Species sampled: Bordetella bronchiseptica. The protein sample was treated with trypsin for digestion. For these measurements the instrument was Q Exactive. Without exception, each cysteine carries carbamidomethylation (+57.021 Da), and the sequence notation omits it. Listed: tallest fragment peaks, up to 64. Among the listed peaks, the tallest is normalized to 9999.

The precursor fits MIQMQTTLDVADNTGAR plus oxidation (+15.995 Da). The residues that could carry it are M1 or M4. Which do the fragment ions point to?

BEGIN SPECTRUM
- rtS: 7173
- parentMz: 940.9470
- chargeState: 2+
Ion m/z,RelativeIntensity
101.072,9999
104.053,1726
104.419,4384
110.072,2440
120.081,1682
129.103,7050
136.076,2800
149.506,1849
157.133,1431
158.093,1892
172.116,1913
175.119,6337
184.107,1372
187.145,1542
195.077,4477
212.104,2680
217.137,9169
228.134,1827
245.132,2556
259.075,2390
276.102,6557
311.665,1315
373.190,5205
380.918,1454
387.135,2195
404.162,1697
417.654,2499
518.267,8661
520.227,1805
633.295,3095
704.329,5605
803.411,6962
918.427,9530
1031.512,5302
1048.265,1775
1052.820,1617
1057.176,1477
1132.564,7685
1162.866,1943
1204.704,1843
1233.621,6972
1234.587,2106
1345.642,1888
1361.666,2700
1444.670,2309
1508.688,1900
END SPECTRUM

The fragment evidence, b2 at 245.132, b3 at 373.190 and y14 at 1508.688, agrees with M4 but not with M1. The modification resides on M4; written in full, MIQM[Oxidation]QTTLDVADNTGAR.

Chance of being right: 99%
Peaks accounted for: y1 175.119, y5 518.267, y6 633.295, y7 704.329, y8 803.411, y9 918.427, y10 1031.512, y11 1132.564, y12 1233.621, y13 1361.666, y14 1508.688, b2 245.132, b3 373.190, b4 520.227, y1-NH3 158.093, a2 217.137, int. QM[Oxidation] 276.102, int. QM[Oxidation]Q 404.162, imm. Q 101.072, imm. M 104.053